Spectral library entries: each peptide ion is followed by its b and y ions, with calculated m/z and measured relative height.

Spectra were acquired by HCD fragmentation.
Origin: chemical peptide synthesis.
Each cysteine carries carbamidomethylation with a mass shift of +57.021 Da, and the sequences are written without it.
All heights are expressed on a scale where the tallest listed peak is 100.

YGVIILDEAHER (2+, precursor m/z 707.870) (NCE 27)
175.1190	7	y1
221.0921	21	b2
304.1616	8	y2
320.1605	58	b3
433.2445	33	b4
435.2092	4	y7++
441.2205	7	y3
491.7513	8	y8++
512.2576	11	y4
546.3286	16	b5
548.2933	32	y9++
597.8275	11	y10++
626.3383	10	y11++
641.3002	25	y5
659.4127	3	b6
756.3271	49	y6
774.4396	3	b7
869.4112	100	y7
982.4952	97	y8
1095.5793	39	y9
1111.5782	3	b10
1240.6208	1	b11
1251.6692	3	y11

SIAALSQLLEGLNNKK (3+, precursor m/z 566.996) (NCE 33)
147.1128	26	y1
201.1234	77	b2
272.1605	22	b3
275.2078	6	y2
343.1976	15	b4
503.2936	13	y4
543.3137	4	b6
578.8379	6	y10++
622.3539	32	y11++
673.3992	23	y6
678.8959	25	y12++
714.4145	27	y13++
749.9330	100	y14++
802.4418	30	y7
915.5258	27	y8
1028.6099	17	y9
1243.7004	6	y11

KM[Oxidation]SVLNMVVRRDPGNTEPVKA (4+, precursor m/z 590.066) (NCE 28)
218.1499	23	y2
276.1376	3	b2
414.2711	6	y4
482.5954	29	b12+++
605.6503	4	b16+++
632.6755	3	y17+++
648.6645	39	b17+++
681.0154	35	b18+++
694.7090	14	y19+++
714.0382	100	b19+++
723.3894	9	b12++
743.7208	19	y20+++
912.4785	11	y9
972.4931	6	b17++

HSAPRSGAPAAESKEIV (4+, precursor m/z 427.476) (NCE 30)
118.0863	23	y1
225.0982	10	b2
296.1353	2	b3
347.1750	3	b7++
382.6935	100	b8++
431.2199	10	b9++
466.7385	64	b10++
492.9112	14	b15+++
502.2570	22	b11++
530.6059	6	b16+++
566.7783	16	b12++
575.3399	10	y5
610.2944	6	b13++
704.3825	6	y6
764.3798	8	b8
795.4052	6	b16++

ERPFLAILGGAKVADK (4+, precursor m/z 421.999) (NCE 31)
147.1128	64	y1
262.1397	19	y2
265.6397	7	b4++
280.6738	5	y5++
322.1818	21	b5++
333.1768	34	y3
344.7030	8	y7++
357.7003	34	b6++
373.2138	45	y8++
383.2037	11	b3
414.2423	25	b7++
429.7558	55	y9++
432.2453	36	y4
486.2979	11	y10++
499.2951	5	b9++
521.8164	13	y11++
560.3402	17	y5
631.3774	6	y6
643.3562	18	b5
688.3988	17	y7
714.3933	100	b6
745.4203	59	y8
827.4774	49	b7
858.5043	17	y9
1054.6044	6	b10

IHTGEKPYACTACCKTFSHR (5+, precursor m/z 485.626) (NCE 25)
175.1190	5	y1
251.1503	33	b2
312.1779	6	y2
352.1979	5	b3
365.8323	7	y8+++
388.2141	4	y6++
389.5113	4	y9+++
399.2099	9	y3
423.1939	4	y10+++
443.8800	3	b12+++
463.7402	5	b8++
468.2294	22	y7++
499.2587	15	b9++
538.2620	7	b5
546.2783	8	y4
548.2448	100	y8++
579.2740	20	b10++
583.7633	34	y9++
586.9218	9	y14+++
629.7979	22	b11++
634.2872	18	y10++
647.3260	6	y5
666.3569	4	b6
672.6343	5	y16+++
691.6415	9	y17+++
714.3025	11	y11++
879.8791	5	y14++

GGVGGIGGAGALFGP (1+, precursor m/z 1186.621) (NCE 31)
116.0706	19	y1
173.0921	35	y2
214.1186	7	b3
271.1401	8	b4
320.1605	43	y3
328.1616	30	b5
433.2445	8	y4
441.2456	30	b6
498.2671	11	b7
555.2885	14	b8
683.3471	30	b10
746.3832	24	y9
754.3842	100	b11
867.4683	60	b12
1014.5367	43	b13
1071.5582	15	b14

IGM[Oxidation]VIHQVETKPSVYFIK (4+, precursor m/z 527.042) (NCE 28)
147.1128	7	y1
171.1128	6	b2
260.1969	3	y2
318.1482	3	b3
334.1834	1	b6++
398.2127	2	b7++
407.2653	1	y3
417.2166	2	b4
418.2288	1	b11+++
427.2445	14	y7++
450.5797	1	b12+++
480.2695	1	y12+++
491.2920	2	y8++
512.2682	1	b9++
525.9558	5	y13+++
530.3007	1	b5
541.8159	4	y9++
562.7921	1	b10++
563.6505	4	y14+++
570.3286	3	y4
596.6733	9	y15+++
606.3372	2	y10++
645.6851	17	y16+++
655.8714	5	y11++
664.6923	100	y17+++
667.3596	1	b6
669.3970	3	y5
675.3659	1	b12++
719.9006	4	y12++
756.4291	3	y6
768.4161	1	b14++
788.4301	10	y13++
795.4182	1	b7
844.9722	6	y14++
849.9478	1	b15++
853.4818	26	y7
894.4866	5	b8
894.5063	5	y15++
923.4820	2	b16++
981.5768	1	y8
1023.5292	1	b9
1082.6245	1	y9
1124.5769	1	b10
1310.7355	1	y11